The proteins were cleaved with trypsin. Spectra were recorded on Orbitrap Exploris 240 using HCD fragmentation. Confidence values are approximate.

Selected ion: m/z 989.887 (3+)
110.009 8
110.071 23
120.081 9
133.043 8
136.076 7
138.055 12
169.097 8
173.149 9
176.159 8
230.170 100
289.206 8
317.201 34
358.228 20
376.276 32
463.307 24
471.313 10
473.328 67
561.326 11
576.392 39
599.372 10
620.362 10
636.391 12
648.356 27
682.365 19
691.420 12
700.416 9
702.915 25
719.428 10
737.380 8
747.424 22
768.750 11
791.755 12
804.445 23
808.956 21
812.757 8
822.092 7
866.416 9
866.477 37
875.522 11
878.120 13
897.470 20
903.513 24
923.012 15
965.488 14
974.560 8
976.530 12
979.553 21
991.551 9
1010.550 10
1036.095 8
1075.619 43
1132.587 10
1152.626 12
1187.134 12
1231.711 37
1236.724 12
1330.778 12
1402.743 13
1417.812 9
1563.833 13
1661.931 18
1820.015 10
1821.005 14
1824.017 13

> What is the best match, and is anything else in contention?
[TMT6plex]-QIQTFEAK[TMT6plex]PDDLLIC[Carbamidomethyl]TYPK[TMT6plex] (0.99)

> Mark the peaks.
120.081 [imm(F)] | 133.043 [imm(C(cam))] | 136.076 [imm(Y)] | 230.170 [cleaved tag] | 358.228 [b1] | 376.276 [y1] | 471.313 [b2] | 473.328 [y2] | 599.372 [b3] | 636.391 [y3] | 700.416 [b4] | 702.915 [b8++] | 719.428 [y4-H2O] | 808.956 [b10++] | 866.477 [b11++] | 897.470 [y5] | 923.012 [b12++] | 976.530 [b6] | 979.553 [b13++] | 1010.550 [y6] | 1036.095 [b14++] | 1236.724 [y8] | 1563.833 [y11]

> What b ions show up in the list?
b1, b2, b3, b4, b6, b8, b10, b11, b12, b13 and b14.